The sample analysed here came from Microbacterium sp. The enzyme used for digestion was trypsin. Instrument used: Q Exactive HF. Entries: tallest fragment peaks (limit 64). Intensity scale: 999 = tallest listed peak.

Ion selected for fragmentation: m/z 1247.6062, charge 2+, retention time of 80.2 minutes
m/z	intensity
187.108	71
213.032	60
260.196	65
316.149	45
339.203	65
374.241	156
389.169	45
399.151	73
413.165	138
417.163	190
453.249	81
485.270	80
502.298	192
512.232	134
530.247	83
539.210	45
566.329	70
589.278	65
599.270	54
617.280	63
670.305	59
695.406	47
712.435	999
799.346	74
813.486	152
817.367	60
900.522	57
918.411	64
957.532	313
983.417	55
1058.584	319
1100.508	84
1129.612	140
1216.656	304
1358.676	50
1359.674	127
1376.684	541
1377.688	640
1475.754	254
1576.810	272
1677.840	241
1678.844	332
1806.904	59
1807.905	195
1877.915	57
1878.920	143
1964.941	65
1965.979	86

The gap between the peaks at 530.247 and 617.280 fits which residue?
The difference is 87.033, which corresponds to serine (S), residue mass 87.032.

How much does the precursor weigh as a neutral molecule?
Neutral mass: 2493.198 Da; formula: (m/z − 1.00728) × 2.

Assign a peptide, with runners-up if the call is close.
SVDDLSAETTVC(cam)SATGSTPIQNIK, 0.99

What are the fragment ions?
187.11 = b2, 260.20 = y2, 316.15 = internal-DLS, 339.20 = internal-PIQ, 374.24 = y3, 389.17 = a4, 399.15 = b4-H2O, 417.16 = b4, 453.25 = internal-PIQN, 485.27 = y4-NH3, 502.30 = y4, 512.23 = b5-H2O, 530.25 = b5, 566.33 = internal-PIQNI, 599.27 = b6-H2O, 617.28 = b6, 670.31 = b7-H2O, 695.41 = y6-NH3, 712.44 = y6, 799.35 = b8-H2O, 813.49 = y7, 817.37 = b8, 900.52 = y8, 918.41 = b9, 957.53 = y9, 1058.58 = y10, 1100.51 = b11-H2O, 1129.61 = y11, 1216.66 = y12, 1358.68 = y13-H2O, 1359.67 = y13-NH3, 1376.68 = y13, 1377.69 = y13 isotope, 1475.75 = y14, 1576.81 = y15, 1677.84 = y16, 1678.84 = y16 isotope, 1806.90 = y17, 1877.92 = y18, 1964.94 = y19

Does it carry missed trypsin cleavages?
None.